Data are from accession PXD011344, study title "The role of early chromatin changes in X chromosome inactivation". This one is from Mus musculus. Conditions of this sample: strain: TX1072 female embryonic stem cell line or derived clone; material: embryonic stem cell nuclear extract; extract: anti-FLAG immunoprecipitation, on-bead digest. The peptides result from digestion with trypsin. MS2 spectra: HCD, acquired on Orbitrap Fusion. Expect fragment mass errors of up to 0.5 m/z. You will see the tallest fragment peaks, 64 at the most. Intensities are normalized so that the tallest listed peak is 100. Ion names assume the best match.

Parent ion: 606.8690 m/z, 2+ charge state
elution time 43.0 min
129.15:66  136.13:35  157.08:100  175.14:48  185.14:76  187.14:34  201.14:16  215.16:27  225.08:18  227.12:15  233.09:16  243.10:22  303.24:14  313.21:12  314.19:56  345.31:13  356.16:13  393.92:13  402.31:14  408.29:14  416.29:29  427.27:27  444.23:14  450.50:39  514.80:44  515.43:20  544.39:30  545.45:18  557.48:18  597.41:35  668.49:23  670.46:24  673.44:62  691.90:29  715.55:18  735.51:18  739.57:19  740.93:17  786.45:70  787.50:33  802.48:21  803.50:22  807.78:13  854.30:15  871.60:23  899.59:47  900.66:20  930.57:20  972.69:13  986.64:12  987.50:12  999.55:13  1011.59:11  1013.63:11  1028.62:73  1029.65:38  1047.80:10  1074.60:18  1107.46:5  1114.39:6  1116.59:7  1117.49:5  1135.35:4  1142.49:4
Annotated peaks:
175.14	y1 +R
303.24	y2 +Q
416.29	y3 +L
544.39	y4 +K
673.44	y5 +E
786.45	y6 +L
393.92	y6^2
899.59	y7 +L
450.50	y7^2
1028.62	y8 +E
514.80	y8^2
185.14	b2 +AI
314.19	b3 +E
427.27	b4 +L
1011.59	y8-17
157.08	a2 or y1-18
597.41	precursor-18^2
787.50	y6 M+1
900.66	y7 M+1
1029.65	y8 M+1
Candidate peptides:
1. AIELLEKLQR: 0.99
Theoretical neutral mass: 1211.7238 Da | Explained intensity: 53% | Backbone bonds with an ion: 8 of 9 | Protein match: Protein lin-7 homolog C (Lin7c, O88952) | Measured neutral mass: 1211.723 Da | Residues the ladder does not order: A1-I2